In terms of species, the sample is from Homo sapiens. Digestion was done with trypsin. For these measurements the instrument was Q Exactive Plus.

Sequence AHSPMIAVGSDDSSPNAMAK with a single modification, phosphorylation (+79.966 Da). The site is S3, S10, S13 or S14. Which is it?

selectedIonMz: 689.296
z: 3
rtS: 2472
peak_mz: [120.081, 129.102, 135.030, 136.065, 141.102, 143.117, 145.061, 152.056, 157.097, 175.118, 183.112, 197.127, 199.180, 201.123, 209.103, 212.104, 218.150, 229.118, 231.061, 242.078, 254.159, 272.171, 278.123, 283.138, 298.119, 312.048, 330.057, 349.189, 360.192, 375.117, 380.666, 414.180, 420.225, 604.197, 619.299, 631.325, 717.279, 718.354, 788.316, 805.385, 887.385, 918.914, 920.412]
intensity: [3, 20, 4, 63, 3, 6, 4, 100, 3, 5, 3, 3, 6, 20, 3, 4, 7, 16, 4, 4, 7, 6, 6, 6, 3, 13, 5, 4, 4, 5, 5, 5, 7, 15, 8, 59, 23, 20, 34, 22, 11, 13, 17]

The signal assigned to b5 at 604.197, b6 at 717.279 and b7 at 788.316 is compatible with S3 and not with S10. The evidence from b6 at 717.279, b7 at 788.316 and y8 at 805.385 fits S3 and not S13. Checked against b6 at 717.279, b7 at 788.316 and y8 at 805.385: S3 fits, no fit for S14. S3 is the modified position, so the peptide reads AHS[Phospho]PMIAVGSDDSSPNAMAK.

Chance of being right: 0.99
Ion assignments:
129.102 y1-H2O
145.061 GS internal
157.097 VG internal
201.123 y2-NH3
209.103 b2
212.104 PN internal
218.150 y2
231.061 DD internal
278.123 b3-H3PO4
283.138 PNA internal
349.189 y3
375.117 GSDD internal
414.180 PNAM internal
420.225 y4
604.197 b5
619.299 b6-H3PO4
631.325 y6
717.279 b6
718.354 y7
788.316 b7
805.385 y8
887.385 b8
920.412 y9